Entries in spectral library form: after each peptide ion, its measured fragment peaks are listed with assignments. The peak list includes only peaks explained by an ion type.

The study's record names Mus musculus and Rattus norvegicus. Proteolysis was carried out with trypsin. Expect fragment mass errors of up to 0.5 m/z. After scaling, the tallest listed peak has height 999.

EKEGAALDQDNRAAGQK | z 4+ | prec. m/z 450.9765
	372.86;127 <y7++>
	405.99;212 <y11+++>
	494.36;292 <y9++>
	497.23;108 <b5-H2O>
	551.91;999 <y10++>
	568.28;277 <b6-H2O>
	608.46;323 <y11++>
	643.91;53 <y12++>
	681.41;40 <b7-H2O>
	682.37;12 <b7-H2O iso1>
P(correct): 99%

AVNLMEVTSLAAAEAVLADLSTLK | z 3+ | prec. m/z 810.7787
	361.17;376 <y3>
	398.25;240 <b4>
	448.31;311 <y4>
	561.32;354 <y5>
	658.32;335 <b6>
	676.45;895 <y6>
	677.44;235 <y6 iso1>
	747.44;999 <y7>
	748.33;247 <y7 iso1>
	837.71;330 <y17++>
	842.47;331 <b17++>
	858.55;459 <b8>
	860.64;444 <y8>
	945.58;768 <b9>
	946.52;196 <b9 iso1>
	959.59;347 <y9>
	960.65;242 <y9 iso1>
	992.28;253 <b20++>
	1035.81;235 <b21++>
	1129.68;316 <b11>
P(correct): 99%

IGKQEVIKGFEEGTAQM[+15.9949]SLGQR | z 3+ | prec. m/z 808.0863
	360.30;165 <y3>
	427.32;113 <b4>
	473.35;153 <y4>
	556.34;105 <b5>
	560.37;354 <y5>
	655.42;248 <b6>
	707.38;563 <y6>
	751.61;433 <y20+++>
	759.14;173 <b14++>
	768.36;999 <b7>
	769.44;320 <b7 iso1>
	828.24;320 <y15++>
	835.48;343 <y7>
	858.72;262 <b16++>
	884.71;486 <y16++>
	896.61;112 <b8>
	906.46;474 <y8>
	907.60;174 <y8 iso1>
	934.05;222 <y17++>
	998.71;576 <y18++>
	1007.50;200 <y9>
	1062.69;372 <y19++>
	1064.49;294 <y10>
	1065.65;150 <y10 iso1>
	1124.81;123 <b21++>
P(correct): 99%